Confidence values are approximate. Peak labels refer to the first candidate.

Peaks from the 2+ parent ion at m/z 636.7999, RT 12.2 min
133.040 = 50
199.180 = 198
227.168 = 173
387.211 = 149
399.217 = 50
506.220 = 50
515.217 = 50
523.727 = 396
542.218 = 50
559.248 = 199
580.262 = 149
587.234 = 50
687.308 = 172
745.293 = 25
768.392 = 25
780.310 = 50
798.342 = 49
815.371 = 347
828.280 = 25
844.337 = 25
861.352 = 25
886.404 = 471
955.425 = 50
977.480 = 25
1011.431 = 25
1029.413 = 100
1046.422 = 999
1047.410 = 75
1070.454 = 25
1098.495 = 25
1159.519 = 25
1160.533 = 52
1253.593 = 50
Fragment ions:
mz,ion
399.217,y3 +SHR
559.248,y4 +C[+57.0215]
687.308,y5 +Q
815.371,y6 +Q
886.404,y7 +A
1046.422,y8 +C[+57.0215]
523.727,y8++
1159.519,y9 +I
580.262,y9++
387.211,b3 +IIC[+57.0215]
1098.495,b9
542.218,y4-NH3
798.342,y6-NH3
1029.413,y8-NH3
515.217,y8-NH3++
199.180,a2
1047.410,y8 isotope
Sequence: IIC[+57.0215]AQQC[+57.0215]SHR (99%)
Modified residues: carbamidomethylation on C3 and carbamidomethylation on C7
Formula: C50H85N19O16S2
Calculated monoisotopic mass: 1271.5863 Da
Mass error: -0.8 ppm
Share of listed intensity explained: 83%
Bond coverage: 8 of 9
Observed mass: 1271.585 Da
Order taken from the database: S8-H9

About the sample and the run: The protease here was trypsin.